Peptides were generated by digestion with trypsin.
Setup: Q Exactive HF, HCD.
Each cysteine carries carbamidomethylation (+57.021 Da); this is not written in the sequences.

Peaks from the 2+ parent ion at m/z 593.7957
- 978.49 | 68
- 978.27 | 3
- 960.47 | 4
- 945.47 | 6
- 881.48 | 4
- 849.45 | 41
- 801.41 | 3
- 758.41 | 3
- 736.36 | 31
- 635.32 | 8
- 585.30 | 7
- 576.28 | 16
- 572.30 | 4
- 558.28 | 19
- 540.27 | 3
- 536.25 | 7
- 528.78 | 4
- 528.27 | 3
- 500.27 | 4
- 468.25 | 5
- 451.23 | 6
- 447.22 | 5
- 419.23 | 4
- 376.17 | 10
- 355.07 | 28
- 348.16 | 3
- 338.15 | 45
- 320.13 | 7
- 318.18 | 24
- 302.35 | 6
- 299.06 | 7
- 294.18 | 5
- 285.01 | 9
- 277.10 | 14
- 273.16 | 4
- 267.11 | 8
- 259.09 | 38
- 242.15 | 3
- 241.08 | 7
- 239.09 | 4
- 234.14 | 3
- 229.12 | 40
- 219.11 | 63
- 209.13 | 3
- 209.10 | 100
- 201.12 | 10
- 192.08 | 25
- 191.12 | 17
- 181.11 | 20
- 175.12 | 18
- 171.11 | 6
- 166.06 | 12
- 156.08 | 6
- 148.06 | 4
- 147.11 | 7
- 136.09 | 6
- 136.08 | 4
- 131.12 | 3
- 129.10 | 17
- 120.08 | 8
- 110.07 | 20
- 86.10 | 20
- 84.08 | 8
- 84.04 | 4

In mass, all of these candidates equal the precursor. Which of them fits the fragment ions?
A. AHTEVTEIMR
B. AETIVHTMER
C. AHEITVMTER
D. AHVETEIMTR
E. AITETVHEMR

Answer: C (AHEITVMTER).

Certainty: near certain
Matched peaks: 209.10 (b2), 978.49 (y8), 338.15 (b3), 849.45 (y7), 736.36 (y6), 86.10 (imm. L/I), 181.11 (a2), 110.07 (imm. H), 558.28 (y9^2+), 175.12 (y1), 201.12 (internal TV), 635.32 (y5), 267.11 (internal HE), 320.13 (b3-H2O), 536.25 (y4), 451.23 (b4), 960.47 (y8-H2O), 84.04 (imm. E-H2O)